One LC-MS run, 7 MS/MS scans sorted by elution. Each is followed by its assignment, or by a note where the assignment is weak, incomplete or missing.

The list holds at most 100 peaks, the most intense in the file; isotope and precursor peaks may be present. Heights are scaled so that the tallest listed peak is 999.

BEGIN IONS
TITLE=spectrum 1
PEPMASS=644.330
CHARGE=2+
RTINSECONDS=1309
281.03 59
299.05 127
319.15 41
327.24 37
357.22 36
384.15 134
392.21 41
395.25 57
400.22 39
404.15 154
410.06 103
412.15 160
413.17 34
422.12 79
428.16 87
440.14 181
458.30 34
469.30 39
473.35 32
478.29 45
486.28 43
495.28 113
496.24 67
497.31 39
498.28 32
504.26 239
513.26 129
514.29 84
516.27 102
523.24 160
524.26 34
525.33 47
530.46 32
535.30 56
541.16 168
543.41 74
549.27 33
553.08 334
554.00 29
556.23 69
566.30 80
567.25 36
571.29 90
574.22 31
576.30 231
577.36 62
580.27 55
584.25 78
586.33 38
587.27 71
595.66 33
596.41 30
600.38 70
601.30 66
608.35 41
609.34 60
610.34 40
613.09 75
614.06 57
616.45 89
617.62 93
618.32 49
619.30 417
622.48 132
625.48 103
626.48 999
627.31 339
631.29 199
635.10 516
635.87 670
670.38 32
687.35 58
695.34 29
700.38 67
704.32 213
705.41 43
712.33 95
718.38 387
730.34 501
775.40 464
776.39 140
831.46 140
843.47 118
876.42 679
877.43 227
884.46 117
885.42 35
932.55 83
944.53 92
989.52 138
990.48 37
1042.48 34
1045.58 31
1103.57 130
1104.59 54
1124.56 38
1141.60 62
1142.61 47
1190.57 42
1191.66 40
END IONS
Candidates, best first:
- PSNLTAQGDSAVK (99%)
Share of listed intensity explained: 37%
From protein: Arabinogalactan oligomer / maltooligosaccharide transport system substrate-binding protein (SAMN02745229_03142, A0A1M6BE07)
Species: Butyrivibrio fibrisolvens
Termini: one end was not made by the enzyme
Peaks accounted for: [(281.03, "b3-H2O"), (299.05, "b3"), (384.15, "a4"), (395.25, "b4-NH3"), (404.15, "y4"), (412.15, "b4"), (413.17, "b4 isotope"), (495.28, "b5-H2O"), (513.26, "b5"), (566.30, "b6-H2O"), (576.30, "y6"), (577.36, "y6 isotope"), (584.25, "b6"), (635.10, "precursor-H2O^2"), (687.35, "y7-NH3"), (695.34, "b7-NH3"), (704.32, "y7"), (705.41, "y7 isotope"), (712.33, "b7"), (775.40, "y8"), (776.39, "y8 isotope"), (876.42, "y9"), (877.43, "y9 isotope"), (884.46, "b9"), (885.42, "b9 isotope"), (989.52, "y10"), (990.48, "y10 isotope"), (1042.48, "b11"), (1103.57, "y11"), (1104.59, "y11 isotope"), (1124.56, "b12-NH3"), (1141.60, "b12"), (1142.61, "b12 isotope"), (1190.57, "y12"), (1191.66, "y12 isotope")]

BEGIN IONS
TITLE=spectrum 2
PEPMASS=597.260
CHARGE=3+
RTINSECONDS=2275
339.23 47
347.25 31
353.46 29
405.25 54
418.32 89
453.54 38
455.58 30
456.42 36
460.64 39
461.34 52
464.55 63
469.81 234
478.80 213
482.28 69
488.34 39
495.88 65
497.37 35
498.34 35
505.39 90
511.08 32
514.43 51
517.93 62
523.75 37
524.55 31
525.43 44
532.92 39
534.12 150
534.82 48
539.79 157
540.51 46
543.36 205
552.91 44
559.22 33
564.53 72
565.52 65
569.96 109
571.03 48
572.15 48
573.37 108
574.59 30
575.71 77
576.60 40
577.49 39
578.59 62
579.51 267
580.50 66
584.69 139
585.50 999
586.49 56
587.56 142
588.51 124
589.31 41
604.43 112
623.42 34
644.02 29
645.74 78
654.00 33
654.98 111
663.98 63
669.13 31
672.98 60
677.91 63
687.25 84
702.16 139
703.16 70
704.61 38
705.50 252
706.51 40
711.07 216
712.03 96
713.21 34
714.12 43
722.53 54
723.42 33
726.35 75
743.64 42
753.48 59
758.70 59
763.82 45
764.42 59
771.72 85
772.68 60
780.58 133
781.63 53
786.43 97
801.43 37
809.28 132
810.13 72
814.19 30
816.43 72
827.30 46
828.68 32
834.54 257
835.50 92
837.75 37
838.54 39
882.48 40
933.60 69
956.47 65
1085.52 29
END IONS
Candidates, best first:
- N[Deamidated]DNHPM[Oxidation]TEETWATVK (60%)
- NDN[Deamidated]HPM[Oxidation]TEETWATVK (40%)
From protein: Phosphoenolpyruvate carboxykinase (ATP) (pckA, A0A1M6AEM9)
Species: Butyrivibrio fibrisolvens
Peaks accounted for for the leading candidate: [(347.25, "y3"), (418.32, "y4"), (469.81, "b8-H2O^2"), (478.80, "b8^2"), (543.36, "b9^2"), (585.50, "b10-NH3^2"), (604.43, "y5"), (654.98, "y11^2"), (687.25, "b11^2"), (705.50, "y6"), (706.51, "y6 isotope"), (726.35, "b6"), (780.58, "y13^2"), (827.30, "b7"), (834.54, "y7"), (835.50, "y7 isotope"), (956.47, "b8"), (1085.52, "b9")]

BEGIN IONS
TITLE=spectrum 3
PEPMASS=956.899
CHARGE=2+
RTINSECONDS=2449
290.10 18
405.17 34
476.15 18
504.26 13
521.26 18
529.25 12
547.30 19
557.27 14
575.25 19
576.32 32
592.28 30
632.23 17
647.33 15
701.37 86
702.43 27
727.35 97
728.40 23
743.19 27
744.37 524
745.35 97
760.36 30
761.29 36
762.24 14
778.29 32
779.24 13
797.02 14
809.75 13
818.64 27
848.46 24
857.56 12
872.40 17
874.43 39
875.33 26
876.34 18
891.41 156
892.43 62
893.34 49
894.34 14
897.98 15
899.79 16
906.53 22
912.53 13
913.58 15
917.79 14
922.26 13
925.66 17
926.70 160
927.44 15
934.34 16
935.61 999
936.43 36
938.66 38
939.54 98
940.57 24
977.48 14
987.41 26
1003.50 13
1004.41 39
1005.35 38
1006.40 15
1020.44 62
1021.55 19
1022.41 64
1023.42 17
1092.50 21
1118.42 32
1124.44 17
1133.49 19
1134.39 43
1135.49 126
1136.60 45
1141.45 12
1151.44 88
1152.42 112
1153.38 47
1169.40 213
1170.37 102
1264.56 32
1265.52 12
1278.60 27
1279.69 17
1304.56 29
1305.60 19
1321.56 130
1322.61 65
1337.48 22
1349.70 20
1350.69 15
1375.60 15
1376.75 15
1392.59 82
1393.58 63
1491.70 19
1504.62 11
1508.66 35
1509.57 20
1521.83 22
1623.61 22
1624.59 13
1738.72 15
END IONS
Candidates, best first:
- GGYNEAGEDEFPAK[Carbamyl]DDR (90%)
Share of listed intensity explained: 54%
From protein: ABC-type glycerol-3-phosphate transport system, substrate-binding protein (SAMN02745229_03482, A0A1M6DAI9)
Species: Butyrivibrio fibrisolvens
Peaks accounted for: [(405.17, "y3"), (576.32, "y4"), (592.28, "b6"), (647.33, "y5"), (727.35, "y6-NH3"), (728.40, "y6-NH3 isotope"), (744.37, "y6"), (745.35, "y6 isotope"), (760.36, "b8-H2O"), (778.29, "b8"), (779.24, "b8 isotope"), (874.43, "y7-NH3"), (891.41, "y7"), (892.43, "y7 isotope"), (893.34, "b9"), (894.34, "b9 isotope"), (1004.41, "b10-H2O"), (1020.44, "y8"), (1021.55, "y8 isotope"), (1022.41, "b10"), (1023.42, "b10 isotope"), (1118.42, "y9-NH3"), (1135.49, "y9"), (1136.60, "y9 isotope"), (1151.44, "b11-H2O"), (1152.42, "b11-NH3"), (1153.38, "b11-NH3 isotope"), (1169.40, "b11"), (1170.37, "b11 isotope"), (1264.56, "y10"), (1265.52, "y10 isotope"), (1304.56, "y11-NH3"), (1305.60, "y11-NH3 isotope"), (1321.56, "y11"), (1322.61, "y11 isotope"), (1337.48, "b13"), (1392.59, "y12"), (1393.58, "y12 isotope"), (1508.66, "b14"), (1509.57, "b14 isotope"), (1623.61, "b15"), (1624.59, "b15 isotope")]

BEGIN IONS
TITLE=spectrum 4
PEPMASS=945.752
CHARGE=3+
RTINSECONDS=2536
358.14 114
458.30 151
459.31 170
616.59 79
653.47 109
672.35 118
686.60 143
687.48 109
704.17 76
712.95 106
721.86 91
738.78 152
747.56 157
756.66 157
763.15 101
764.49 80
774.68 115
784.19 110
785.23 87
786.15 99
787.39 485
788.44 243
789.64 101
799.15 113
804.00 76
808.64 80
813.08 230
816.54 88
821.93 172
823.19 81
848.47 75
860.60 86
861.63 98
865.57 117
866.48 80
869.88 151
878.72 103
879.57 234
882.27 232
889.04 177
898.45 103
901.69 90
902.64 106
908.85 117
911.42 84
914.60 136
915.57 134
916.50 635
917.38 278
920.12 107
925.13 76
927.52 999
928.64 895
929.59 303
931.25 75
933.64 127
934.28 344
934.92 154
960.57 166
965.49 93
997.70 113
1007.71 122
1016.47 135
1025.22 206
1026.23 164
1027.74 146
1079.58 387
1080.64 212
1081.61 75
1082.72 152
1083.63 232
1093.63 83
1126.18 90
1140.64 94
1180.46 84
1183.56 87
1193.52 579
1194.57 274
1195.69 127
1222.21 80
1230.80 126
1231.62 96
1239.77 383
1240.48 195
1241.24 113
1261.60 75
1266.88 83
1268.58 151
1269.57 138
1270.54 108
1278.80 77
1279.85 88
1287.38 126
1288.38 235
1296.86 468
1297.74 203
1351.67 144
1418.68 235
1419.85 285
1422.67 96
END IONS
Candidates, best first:
- TSDFDSEKETQSSSLNYEN[Deamidated]SNLNPK (90%)
- TSDFDSEKETQSSSLNYENSN[Deamidated]LNPK (5%)
Share of listed intensity explained: 34%
From protein: Chromosomal replication initiator protein DnaA (dnaA, A0A1M6C5L5)
Species: Butyrivibrio fibrisolvens
Peaks accounted for for the leading candidate: [(358.14, "y3"), (672.35, "y6"), (721.86, "b13^2"), (764.49, "b7-H2O"), (787.39, "y7"), (788.44, "y7 isotope"), (821.93, "b15^2"), (848.47, "y15^2"), (916.50, "y8"), (917.38, "y8 isotope"), (960.57, "b17^2"), (1025.22, "b18^2"), (1027.74, "y18^2"), (1079.58, "y9"), (1080.64, "y9 isotope"), (1082.72, "b19^2"), (1126.18, "b20^2"), (1140.64, "b10"), (1193.52, "y10"), (1194.57, "y10 isotope"), (1239.77, "b22^2"), (1266.88, "y22^2"), (1268.58, "b11"), (1269.57, "b11 isotope"), (1296.86, "b23^2")]

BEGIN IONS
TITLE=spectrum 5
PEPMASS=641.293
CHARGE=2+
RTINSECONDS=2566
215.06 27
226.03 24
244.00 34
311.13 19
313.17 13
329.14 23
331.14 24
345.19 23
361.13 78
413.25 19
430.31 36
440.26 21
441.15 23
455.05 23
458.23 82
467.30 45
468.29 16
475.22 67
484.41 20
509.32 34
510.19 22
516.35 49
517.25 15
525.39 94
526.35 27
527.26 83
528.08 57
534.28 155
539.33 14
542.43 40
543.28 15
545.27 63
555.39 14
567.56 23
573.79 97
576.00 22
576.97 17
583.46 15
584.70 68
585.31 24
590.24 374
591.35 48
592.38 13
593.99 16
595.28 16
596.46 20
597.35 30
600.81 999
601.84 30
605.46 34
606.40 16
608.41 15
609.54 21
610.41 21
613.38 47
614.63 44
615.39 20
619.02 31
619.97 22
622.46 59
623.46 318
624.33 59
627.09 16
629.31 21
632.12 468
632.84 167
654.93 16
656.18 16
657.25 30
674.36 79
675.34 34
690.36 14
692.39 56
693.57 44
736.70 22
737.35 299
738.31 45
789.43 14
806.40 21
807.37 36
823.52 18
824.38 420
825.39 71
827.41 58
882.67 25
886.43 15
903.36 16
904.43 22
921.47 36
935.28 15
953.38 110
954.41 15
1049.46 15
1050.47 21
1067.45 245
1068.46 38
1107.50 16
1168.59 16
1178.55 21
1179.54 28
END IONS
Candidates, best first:
- LTNESFN[Deamidated]NWR (90%)
- LTNESFNN[Deamidated]WR (10%)
Share of listed intensity explained: 49%
From protein: Metal-dependent carboxypeptidase (SAMN02745229_03509, A0A1M6DD44)
Species: Butyrivibrio fibrisolvens
Peaks accounted for for the leading candidate: [(215.06, "b2"), (329.14, "b3"), (361.13, "y2"), (430.31, "a4"), (440.26, "b4-H2O"), (441.15, "b4-NH3"), (458.23, "b4"), (475.22, "y3"), (525.39, "y8-H2O^2"), (527.26, "b5-H2O"), (534.28, "y8^2"), (545.27, "b5"), (590.24, "y4"), (591.35, "y4 isotope"), (632.12, "precursor-H2O^2"), (674.36, "b6-H2O"), (692.39, "b6"), (737.35, "y5"), (738.31, "y5 isotope"), (806.40, "y6-H2O"), (824.38, "y6"), (825.39, "y6 isotope"), (904.43, "b8-NH3"), (921.47, "b8"), (953.38, "y7"), (954.41, "y7 isotope"), (1050.47, "y8-NH3"), (1067.45, "y8"), (1068.46, "y8 isotope"), (1107.50, "b9")]

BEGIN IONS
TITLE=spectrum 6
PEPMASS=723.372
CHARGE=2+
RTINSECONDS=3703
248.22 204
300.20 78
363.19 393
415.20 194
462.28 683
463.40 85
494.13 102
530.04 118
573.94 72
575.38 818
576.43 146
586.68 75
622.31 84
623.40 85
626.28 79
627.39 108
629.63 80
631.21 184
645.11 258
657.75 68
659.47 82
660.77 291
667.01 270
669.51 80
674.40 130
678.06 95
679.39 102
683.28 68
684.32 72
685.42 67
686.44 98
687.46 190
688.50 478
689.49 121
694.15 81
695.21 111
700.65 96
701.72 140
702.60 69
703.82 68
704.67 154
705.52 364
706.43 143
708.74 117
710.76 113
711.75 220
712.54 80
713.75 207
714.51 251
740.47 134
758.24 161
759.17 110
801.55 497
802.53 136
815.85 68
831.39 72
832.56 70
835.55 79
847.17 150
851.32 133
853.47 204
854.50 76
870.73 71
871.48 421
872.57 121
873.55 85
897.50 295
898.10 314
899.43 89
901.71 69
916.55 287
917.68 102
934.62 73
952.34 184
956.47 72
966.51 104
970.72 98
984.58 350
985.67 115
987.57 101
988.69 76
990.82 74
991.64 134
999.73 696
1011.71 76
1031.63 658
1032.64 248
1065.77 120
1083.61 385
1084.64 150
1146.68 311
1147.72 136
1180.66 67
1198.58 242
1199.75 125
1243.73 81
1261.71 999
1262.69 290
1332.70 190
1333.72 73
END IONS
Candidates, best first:
- IADDN[Deamidated]DLLLVDTK (99%)
Share of listed intensity explained: 56%
From protein: Helicase HerA-like C-terminal domain-containing protein (SAMN02745229_01983, A0A1M5Z3N8)
Species: Butyrivibrio fibrisolvens
Peaks accounted for: [(248.22, "y2"), (300.20, "b3"), (363.19, "y3"), (415.20, "b4"), (462.28, "y4"), (463.40, "y4 isotope"), (573.94, "y10^2"), (575.38, "y5"), (576.43, "y5 isotope"), (667.01, "y12^2"), (688.50, "y6"), (689.49, "y6 isotope"), (714.51, "precursor-H2O^2"), (758.24, "b7"), (801.55, "y7"), (802.53, "y7 isotope"), (853.47, "b8-H2O"), (871.48, "b8"), (872.57, "b8 isotope"), (916.55, "y8"), (917.68, "y8 isotope"), (956.47, "a9"), (966.51, "b9-H2O"), (984.58, "b9"), (985.67, "b9 isotope"), (1031.63, "y9"), (1032.64, "y9 isotope"), (1083.61, "b10"), (1084.64, "b10 isotope"), (1146.68, "y10"), (1147.72, "y10 isotope"), (1180.66, "b11-H2O"), (1198.58, "b11"), (1199.75, "b11 isotope"), (1261.71, "y11"), (1262.69, "y11 isotope"), (1332.70, "y12"), (1333.72, "y12 isotope")]

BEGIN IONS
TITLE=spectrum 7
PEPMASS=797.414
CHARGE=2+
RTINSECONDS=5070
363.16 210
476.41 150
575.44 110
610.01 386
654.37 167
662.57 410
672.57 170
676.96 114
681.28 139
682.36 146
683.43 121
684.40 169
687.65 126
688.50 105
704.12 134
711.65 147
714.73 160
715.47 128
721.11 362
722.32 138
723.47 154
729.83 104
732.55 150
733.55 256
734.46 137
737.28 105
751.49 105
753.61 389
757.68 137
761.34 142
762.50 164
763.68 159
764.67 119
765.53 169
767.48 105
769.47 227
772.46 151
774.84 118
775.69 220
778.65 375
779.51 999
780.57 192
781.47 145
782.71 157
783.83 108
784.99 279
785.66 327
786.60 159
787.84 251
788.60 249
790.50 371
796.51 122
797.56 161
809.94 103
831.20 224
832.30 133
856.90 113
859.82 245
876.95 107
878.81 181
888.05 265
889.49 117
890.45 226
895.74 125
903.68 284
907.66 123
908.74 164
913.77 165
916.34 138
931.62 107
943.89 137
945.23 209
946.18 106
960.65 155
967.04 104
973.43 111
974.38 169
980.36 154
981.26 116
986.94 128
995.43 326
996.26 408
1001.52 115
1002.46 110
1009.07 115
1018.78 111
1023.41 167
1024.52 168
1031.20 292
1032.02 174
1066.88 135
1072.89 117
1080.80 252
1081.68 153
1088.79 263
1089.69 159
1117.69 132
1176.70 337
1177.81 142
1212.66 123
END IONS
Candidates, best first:
- ETSVSGELGASVISTR via the M+1 peak (99%)
Share of listed intensity explained: 14%
From protein: Uncharacterized protein (SAMN02745229_04003, A0A1M6G0C2)
Species: Butyrivibrio fibrisolvens
Peaks accounted for: [(476.41, "y4"), (575.44, "y5"), (662.57, "y6"), (715.47, "y7-H2O"), (733.55, "y7"), (734.46, "y7 isotope"), (790.50, "y8"), (903.68, "y9"), (931.62, "b10"), (1117.69, "b12"), (1176.70, "y12"), (1177.81, "y12 isotope")]

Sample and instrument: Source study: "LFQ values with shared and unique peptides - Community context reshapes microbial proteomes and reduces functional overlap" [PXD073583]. Recorded for this sample: medium: YCFA medium. The protease here was trypsin. The technique used to fragment the peptides was CID. Low-resolution MS/MS; allow 0.5 m/z on fragment masses.